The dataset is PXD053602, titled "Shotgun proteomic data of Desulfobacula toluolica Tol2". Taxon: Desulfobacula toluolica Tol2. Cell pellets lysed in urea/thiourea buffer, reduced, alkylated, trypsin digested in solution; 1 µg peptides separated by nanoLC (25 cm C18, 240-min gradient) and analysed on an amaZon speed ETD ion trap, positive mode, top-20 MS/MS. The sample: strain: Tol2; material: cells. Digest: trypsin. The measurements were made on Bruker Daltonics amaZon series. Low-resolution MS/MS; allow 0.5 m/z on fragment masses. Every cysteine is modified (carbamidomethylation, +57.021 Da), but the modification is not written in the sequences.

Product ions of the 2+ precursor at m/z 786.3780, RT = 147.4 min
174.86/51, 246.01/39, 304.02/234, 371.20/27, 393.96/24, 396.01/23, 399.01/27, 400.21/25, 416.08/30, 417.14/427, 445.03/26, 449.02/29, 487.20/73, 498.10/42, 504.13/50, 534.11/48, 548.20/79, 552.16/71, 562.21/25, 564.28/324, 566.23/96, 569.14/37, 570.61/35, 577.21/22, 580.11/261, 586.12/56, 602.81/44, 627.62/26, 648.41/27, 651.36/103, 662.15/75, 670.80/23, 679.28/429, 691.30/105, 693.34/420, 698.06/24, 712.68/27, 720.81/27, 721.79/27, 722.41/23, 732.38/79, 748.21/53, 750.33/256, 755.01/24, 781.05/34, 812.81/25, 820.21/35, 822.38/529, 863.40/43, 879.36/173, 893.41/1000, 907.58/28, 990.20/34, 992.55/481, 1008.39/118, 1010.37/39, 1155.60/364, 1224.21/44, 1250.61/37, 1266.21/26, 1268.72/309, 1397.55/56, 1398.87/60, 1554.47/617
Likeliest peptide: MGLDYVAEEFIER
Estimated confidence: near certain, 98%
Other contenders: none close
Modified residues: none | Calculated monoisotopic mass: 1570.7337 Da | Mass error: +4.9 ppm | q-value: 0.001 | Protein match: BamB1: aldehyde:ferredoxin oxidoreductase (bamB1, K0N372) | Location: 635-647 | Measured neutral mass: 1570.741 Da | Residues the ladder does not order: G2-D4, F10-I11
Assignments:
174.86/51 = unknown, 246.01/39 = unknown, 304.02/234 = y2, 371.20/27 = unknown, 393.96/24 = unknown, 396.01/23 = unknown, 399.01/27 = unknown, 400.21/25 = unknown, 416.08/30 = unknown, 417.14/427 = b4 or y3, 445.03/26 = unknown, 449.02/29 = unknown, 487.20/73 = unknown, 498.10/42 = unknown, 504.13/50 = unknown, 534.11/48 = unknown, 548.20/79 = unknown, 552.16/71 = a5, 562.21/25 = b5-H2O, 564.28/324 = y4, 566.23/96 = unknown, 569.14/37 = unknown, 570.61/35 = unknown, 577.21/22 = unknown, 580.11/261 = b5, 586.12/56 = unknown, 602.81/44 = unknown, 627.62/26 = unknown, 648.41/27 = unknown, 651.36/103 = a6, 662.15/75 = unknown, 670.80/23 = unknown, 679.28/429 = b6, 691.30/105 = unknown, 693.34/420 = y5, 698.06/24 = unknown, 712.68/27 = unknown, 720.81/27 = y12 2+, 721.79/27 = unknown, 722.41/23 = a7, 732.38/79 = b7-H2O, 748.21/53 = unknown, 750.33/256 = b7, 755.01/24 = unknown, 781.05/34 = unknown, 812.81/25 = unknown, 820.21/35 = unknown, 822.38/529 = y6, 863.40/43 = unknown, 879.36/173 = b8, 893.41/1000 = y7, 907.58/28 = unknown, 990.20/34 = unknown, 992.55/481 = y8, 1008.39/118 = b9, 1010.37/39 = unknown, 1155.60/364 = y9, 1224.21/44 = unknown, 1250.61/37 = b11-H2O, 1266.21/26 = unknown, 1268.72/309 = b11, 1397.55/56 = b12, 1398.87/60 = unknown, 1554.47/617 = unknown